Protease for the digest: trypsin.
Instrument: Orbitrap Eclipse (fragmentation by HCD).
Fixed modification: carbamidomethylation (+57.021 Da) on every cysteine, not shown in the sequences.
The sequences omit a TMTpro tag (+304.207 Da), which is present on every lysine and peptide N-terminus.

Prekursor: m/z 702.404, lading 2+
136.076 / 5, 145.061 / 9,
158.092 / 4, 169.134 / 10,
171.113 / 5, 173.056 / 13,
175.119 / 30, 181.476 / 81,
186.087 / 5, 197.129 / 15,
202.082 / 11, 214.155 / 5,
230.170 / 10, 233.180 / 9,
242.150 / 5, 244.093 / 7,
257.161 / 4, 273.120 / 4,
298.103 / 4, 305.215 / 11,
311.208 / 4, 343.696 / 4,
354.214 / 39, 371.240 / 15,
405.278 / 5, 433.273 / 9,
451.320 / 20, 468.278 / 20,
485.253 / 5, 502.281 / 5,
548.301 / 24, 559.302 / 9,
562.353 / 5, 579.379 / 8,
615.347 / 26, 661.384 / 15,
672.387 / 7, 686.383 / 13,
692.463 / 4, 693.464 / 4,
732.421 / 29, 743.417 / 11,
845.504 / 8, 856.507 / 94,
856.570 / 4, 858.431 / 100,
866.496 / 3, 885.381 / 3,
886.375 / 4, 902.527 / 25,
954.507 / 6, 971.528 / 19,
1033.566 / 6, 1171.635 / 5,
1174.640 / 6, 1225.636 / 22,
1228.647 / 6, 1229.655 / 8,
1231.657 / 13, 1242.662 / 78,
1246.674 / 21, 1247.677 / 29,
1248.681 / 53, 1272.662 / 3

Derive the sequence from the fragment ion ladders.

A precursor at m/z 702.404 with charge 2+ means a neutral mass of 1402.793 Da.

y-ion series, C-terminus onward, starting at 19.018 (water plus a proton):
y1 175.119: +156.101 = R
y3 371.240: +196.121 = a gap consistent with P + V
y4 502.281: +131.041 = M
y5 559.302: +57.021 = G
y6 672.387: +113.085 = L/I
y7 743.417: +71.030 = A
y8 856.507: +113.090 = L/I
y9 971.528: +115.021 = D
From the last y ion up to MH+: 432.27 = Q with the terminal +304.21

b ladder, read from the N-terminal end, beginning with a proton (1.007):
b1 433.273: +432.266 = Q with the terminal +304.21
b2 548.301: +115.028 = D
b3 661.384: +113.083 = L/I
b4 732.421: +71.037 = A
b5 845.504: +113.083 = L/I
b6 902.527: +57.023 = G
b7 1033.566: +131.039 = M
Remaining mass between the last b ion and MH+ - H2O: 352.22 = a stretch that the mass alone does not identify

That gives QDLALGM[196.121]R; these steps do not settle the rest. Each L may be isoleucine.

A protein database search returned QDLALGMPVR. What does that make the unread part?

196.121: PV, 196.121 by calculation
The whole peptide comes to 1402.793 Da, against 1402.793 measured.

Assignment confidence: 99%
Annotated peaks: 175.12 -> y1, 371.24 -> y3, 502.28 -> y4, 559.30 -> y5, 672.39 -> y6, 743.42 -> y7, 856.51 -> y8, 971.53 -> y9, 433.27 -> b1, 548.30 -> b2, 661.38 -> b3, 732.42 -> b4, 845.50 -> b5, 902.53 -> b6, 1033.57 -> b7, 158.09 -> y1-NH3, 257.16 -> y2-NH3, 354.21 -> y3-NH3, 485.25 -> y4-NH3, 954.51 -> y9-NH3, 405.28 -> a1, 242.15 -> int ALG, 305.22 -> tag ion